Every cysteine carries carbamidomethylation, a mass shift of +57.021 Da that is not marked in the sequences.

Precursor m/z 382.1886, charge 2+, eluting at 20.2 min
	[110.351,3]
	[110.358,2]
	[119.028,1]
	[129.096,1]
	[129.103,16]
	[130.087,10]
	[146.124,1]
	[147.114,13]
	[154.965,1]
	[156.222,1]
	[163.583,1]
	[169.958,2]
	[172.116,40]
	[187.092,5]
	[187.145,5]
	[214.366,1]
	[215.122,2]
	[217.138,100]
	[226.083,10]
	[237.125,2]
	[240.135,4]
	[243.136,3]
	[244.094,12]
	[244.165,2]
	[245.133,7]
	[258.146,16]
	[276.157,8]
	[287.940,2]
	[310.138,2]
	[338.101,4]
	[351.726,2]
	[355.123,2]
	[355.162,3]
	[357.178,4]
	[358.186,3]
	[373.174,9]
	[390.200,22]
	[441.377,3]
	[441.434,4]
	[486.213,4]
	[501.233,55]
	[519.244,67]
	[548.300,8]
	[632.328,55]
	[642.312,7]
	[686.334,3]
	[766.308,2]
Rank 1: MIENEK - 50%; else MLENEK - 50%
These differ only by I and L, which have the same mass.
Neutral mass: 762.363 Da
Peak annotations under the best match:
y1-18: 129.103
y1-17: 130.087
y1: 147.114
a2: 217.138
internal EN-18: 226.083
internal IE: 243.136
internal EN: 244.094
b2: 245.133
y2-18: 258.146
y2: 276.157
internal IEN: 357.178
y3-17: 373.174
y3: 390.200
y4-18: 501.233
y4: 519.244
y5: 632.328

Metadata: Sample origin: Homo sapiens. Digest: trypsin. Fragmentation = HCD.